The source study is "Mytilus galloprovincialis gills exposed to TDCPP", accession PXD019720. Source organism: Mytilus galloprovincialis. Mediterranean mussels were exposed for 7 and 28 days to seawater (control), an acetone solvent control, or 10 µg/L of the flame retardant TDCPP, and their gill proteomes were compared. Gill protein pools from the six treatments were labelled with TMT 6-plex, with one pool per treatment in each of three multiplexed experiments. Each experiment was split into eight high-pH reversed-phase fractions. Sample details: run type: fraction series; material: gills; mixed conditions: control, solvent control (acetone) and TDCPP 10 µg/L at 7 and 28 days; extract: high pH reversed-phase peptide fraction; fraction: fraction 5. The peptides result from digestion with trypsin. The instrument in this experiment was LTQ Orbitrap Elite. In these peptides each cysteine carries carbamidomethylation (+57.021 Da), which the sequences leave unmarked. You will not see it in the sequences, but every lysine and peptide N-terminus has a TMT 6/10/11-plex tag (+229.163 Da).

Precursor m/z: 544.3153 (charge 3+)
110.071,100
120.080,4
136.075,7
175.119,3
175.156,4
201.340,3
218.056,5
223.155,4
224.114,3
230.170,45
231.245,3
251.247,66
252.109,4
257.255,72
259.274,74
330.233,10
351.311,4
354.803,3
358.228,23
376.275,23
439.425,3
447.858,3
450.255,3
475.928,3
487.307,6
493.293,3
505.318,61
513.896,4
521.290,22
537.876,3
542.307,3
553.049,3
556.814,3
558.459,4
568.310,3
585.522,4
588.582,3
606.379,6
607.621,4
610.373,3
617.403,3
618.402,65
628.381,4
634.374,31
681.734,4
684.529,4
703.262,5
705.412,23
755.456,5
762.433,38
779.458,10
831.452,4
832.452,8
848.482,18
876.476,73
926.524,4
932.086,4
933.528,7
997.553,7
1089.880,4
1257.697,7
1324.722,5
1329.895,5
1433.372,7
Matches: {"QYLAGNHLEK": 0.99}
Mods: only the fixed ones
Theoretical neutral mass: 1629.9244 Da
Error: -0.2 ppm
Intensity explained: 61%
Observed mass: 1629.924 Da
Annotation: 376.275 -> y1 +K | 505.318 -> y2 +E | 618.402 -> y3 +L | 755.456 -> y4 +H | 926.524 -> y6 +GN | 997.553 -> y7 +A | 358.228 -> b1 +Q | 521.290 -> b2 +Y | 634.374 -> b3 +L | 705.412 -> b4 +A | 762.433 -> b5 +G | 876.476 -> b6 +N | 487.307 -> y2-H2O | 330.233 -> a1 | 493.293 -> a2 | 606.379 -> a3 | 848.482 -> a6 | 224.114 -> int(NH-CO) | 252.109 -> int(NH) | 110.071 -> imm(H) | 136.075 -> imm(Y) | 230.170 -> tag ion